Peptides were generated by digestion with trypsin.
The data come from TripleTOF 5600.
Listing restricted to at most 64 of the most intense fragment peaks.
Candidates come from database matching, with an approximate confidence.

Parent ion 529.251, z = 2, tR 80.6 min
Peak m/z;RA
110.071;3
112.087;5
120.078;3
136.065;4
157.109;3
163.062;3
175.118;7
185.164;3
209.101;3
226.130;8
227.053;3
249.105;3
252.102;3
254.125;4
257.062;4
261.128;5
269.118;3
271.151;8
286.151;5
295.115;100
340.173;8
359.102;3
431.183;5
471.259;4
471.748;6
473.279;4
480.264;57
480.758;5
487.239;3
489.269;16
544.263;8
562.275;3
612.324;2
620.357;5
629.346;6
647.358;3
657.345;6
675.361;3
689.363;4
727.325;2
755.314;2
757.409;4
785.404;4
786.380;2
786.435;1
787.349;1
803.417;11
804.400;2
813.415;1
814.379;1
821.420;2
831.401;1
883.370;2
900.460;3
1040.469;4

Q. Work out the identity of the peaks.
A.
175.118,y1 +R
473.279,y4 +GIQ
620.357,y5 +F
787.349,y6 +S(+79.97)
271.151,b2 +RN
755.314,b6
883.370,b7 +Q
157.109,y1-H2O
286.151,y2-NH3
689.363,y6-H3PO4
803.417,y7-H3PO4
254.125,b2-NH3
340.173,b3-H3PO4
487.239,b4-H3PO4
544.263,b5-H3PO4
657.345,b6-H3PO4
785.404,b7-H3PO4
727.325,a6
480.264,parent-H3PO4^2
112.087,R-NH3 immonium
120.078,F immonium

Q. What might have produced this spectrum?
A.
1) RNS(+79.97)FGIQR - 99%